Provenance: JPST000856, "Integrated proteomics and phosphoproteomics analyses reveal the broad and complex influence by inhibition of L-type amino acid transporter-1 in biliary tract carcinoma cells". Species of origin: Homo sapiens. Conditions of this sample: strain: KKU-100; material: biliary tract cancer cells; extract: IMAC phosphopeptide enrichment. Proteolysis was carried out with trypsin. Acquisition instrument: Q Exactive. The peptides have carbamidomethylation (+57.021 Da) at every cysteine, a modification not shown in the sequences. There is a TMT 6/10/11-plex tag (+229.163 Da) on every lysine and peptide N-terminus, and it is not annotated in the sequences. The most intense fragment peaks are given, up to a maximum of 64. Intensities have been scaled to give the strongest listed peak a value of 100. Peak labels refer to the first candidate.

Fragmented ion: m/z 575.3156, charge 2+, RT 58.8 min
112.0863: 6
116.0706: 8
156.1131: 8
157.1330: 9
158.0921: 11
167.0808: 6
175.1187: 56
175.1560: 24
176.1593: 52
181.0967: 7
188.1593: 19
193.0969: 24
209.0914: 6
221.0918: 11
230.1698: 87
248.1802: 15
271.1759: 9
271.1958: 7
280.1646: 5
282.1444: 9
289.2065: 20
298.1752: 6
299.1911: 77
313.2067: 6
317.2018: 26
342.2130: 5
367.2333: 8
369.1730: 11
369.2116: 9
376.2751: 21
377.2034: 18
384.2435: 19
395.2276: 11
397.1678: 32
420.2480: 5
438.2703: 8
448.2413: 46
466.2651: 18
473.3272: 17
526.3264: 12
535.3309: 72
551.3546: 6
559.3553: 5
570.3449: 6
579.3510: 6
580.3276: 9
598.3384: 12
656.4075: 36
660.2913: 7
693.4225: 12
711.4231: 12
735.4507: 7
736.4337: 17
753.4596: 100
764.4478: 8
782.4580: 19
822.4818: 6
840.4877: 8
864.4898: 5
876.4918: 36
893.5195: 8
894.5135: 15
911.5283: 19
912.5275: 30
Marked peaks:
ion	m/z
y1	175.1187
y5	559.3553
y6	656.4075
y7	753.4596
b1	397.1678
y1-NH3	158.0921
y2-NH3	271.1759
y3-NH3	342.2130
y7-H2O	735.4507
y7-NH3	736.4337
b4-H3PO4	580.3276
b4-H2O	660.2913
b6-H3PO4	764.4478
a1	369.1730
p-H3PO4++	526.3264
int. PSL-H2O	280.1646
int. PPS	282.1444
int. PSL	298.1752
int. PSLA	369.2116
int. PPSL	395.2276
int. PPSLA	466.2651
int. PPSLAL	579.3510
imm. R-NH3	112.0863
tag ion	230.1698
Match: S(ph)PPSLALR
Confidence in the match: near certain, 99%
Other contenders: none in contention
PTMs: phosphorylation on S1
Calculated monoisotopic mass: 1148.6158 Da
Precursor mass error: +0.8 ppm
Matched intensity: 40%
Cleavages seen: 4 of 7
Protein: Rho guanine nucleotide exchange factor 11 (ARHGEF11, O15085)
Organism: Homo sapiens
Precursor neutral mass: 1148.617 Da
Residues the ladder does not order: S4-L7